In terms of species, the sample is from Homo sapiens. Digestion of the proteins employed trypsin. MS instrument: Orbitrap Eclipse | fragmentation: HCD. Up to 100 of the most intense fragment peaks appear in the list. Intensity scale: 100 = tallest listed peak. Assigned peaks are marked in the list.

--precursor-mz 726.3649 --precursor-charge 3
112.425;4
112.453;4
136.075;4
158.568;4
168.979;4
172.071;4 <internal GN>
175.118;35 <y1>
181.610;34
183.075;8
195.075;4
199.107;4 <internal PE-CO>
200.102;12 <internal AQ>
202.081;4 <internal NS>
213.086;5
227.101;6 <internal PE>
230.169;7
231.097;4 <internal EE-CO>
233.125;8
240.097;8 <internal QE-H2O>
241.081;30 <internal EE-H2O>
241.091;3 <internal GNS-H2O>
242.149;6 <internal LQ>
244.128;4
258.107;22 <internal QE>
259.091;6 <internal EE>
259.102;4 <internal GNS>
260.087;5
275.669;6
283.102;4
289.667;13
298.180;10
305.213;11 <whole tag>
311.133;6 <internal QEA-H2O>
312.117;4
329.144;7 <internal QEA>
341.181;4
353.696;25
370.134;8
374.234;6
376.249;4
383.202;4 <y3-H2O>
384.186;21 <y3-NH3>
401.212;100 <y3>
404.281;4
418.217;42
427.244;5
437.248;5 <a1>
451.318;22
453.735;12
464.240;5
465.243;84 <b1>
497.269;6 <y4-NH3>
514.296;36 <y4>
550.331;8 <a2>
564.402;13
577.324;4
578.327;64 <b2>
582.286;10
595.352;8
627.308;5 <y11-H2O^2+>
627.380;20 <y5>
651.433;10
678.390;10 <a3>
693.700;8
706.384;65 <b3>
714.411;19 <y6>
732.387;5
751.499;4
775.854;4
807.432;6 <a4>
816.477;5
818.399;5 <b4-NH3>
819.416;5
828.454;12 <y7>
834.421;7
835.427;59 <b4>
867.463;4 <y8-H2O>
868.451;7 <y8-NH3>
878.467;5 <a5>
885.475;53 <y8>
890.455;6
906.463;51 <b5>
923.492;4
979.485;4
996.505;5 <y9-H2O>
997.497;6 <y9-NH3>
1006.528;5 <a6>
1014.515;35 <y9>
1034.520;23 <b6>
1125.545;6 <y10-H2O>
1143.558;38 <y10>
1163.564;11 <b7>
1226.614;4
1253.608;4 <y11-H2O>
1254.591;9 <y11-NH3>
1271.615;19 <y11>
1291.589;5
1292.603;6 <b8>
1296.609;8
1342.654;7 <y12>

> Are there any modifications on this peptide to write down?
Modified: yes (a TMTpro tag on the N-terminus and carbamidomethylation on C1).

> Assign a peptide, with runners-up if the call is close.
[TMTpro]-C[Carbamidomethyl]LQEAQEEGNSILPER
Certainty: 99%
Other contenders: none

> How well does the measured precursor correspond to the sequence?
Calculated m/z 726.3658 implies an error of -1.2 ppm.

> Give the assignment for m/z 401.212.
m/z 401.212, ion y3, the last 3 residues (PER), charge 1+.

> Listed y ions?
y1, y3, y4, y5, y6, y7, y8, y9, y10, y11 and y12.